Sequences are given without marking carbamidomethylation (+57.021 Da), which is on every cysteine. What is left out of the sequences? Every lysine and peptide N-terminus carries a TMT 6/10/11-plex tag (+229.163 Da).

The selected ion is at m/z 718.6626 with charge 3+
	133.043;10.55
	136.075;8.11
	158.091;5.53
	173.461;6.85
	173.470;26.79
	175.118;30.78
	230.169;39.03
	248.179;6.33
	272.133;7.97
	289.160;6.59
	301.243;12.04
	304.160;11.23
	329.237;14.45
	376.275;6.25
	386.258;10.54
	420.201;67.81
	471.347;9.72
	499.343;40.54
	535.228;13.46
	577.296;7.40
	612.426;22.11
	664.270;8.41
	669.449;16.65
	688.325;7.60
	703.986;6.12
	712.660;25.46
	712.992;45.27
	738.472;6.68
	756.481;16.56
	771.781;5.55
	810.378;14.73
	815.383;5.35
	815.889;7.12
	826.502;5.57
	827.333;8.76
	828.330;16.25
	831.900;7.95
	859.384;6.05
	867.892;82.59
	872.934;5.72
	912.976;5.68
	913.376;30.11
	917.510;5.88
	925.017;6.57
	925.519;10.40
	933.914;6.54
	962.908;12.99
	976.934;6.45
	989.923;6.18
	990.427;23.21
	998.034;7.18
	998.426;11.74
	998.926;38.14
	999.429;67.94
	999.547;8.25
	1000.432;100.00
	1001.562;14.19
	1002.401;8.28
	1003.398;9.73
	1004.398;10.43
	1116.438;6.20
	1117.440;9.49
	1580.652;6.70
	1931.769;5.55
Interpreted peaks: no assignments
Plausible peptides: no peptide assigned

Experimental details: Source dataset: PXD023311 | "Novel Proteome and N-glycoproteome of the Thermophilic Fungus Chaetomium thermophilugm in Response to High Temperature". Source species: Thermochaetoides thermophila. Experimental condition: strain: CGMCC 3.17990; material: mycelium; medium: CCM medium; time: 3 days growth; temperature: 30, 50 and 55 °C mixed in one TMT set; fraction: 1. The protease used was trypsin. Acquisition: HCD on Q Exactive Plus.